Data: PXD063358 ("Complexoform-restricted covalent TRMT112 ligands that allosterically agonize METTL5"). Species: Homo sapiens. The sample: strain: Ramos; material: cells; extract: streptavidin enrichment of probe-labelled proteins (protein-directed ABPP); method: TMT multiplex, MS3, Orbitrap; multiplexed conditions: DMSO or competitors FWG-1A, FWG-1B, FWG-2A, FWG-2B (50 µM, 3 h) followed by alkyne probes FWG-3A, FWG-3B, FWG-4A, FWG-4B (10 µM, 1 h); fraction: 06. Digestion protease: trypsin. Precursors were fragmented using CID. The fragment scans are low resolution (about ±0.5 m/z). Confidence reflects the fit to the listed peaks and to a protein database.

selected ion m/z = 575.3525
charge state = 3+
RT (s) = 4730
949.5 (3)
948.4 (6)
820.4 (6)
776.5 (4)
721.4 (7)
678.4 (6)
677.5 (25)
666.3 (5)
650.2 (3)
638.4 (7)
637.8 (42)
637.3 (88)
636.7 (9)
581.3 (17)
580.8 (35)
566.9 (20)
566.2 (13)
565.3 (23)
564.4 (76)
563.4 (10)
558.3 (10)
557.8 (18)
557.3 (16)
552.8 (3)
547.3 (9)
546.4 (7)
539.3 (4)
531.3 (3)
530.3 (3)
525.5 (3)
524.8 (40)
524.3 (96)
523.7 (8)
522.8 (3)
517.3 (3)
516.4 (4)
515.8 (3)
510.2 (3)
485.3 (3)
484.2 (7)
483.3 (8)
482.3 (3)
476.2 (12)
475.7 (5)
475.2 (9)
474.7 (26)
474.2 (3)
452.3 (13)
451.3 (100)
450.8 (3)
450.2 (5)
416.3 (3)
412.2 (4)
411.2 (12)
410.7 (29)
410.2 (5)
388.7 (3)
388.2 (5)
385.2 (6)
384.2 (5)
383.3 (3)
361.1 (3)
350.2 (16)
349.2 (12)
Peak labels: 410.7 b5++; 451.3 y1+; 452.3 y1+ M+1; 474.7 b6++; 524.3 b7++; 547.3 y2-NH3+; 564.4 y2+; 565.3 y2+ M+1; 580.8 b8++; 637.3 b9++; 650.2 b3+; 677.5 y3+; 678.4 y3+ M+1; 721.4 b4+; 776.5 y4+; 820.4 b5+; 948.4 b6+; 949.5 b6+ M+1
Suggested sequence: (tmtpro)-SEEAVQVLIK(tmtpro), 95%
Modified residues: a TMTpro tag on the N-terminus and a TMTpro tag on K10; Formula: C65[13C]14H136N14[15N]4O23; Calculated monoisotopic mass: 1723.0377 Da; Precursor mass error: -1.2 ppm; Share of listed intensity explained: 59%; Precursor neutral mass: 1723.036 Da; Residues the ladder does not order: S1-E3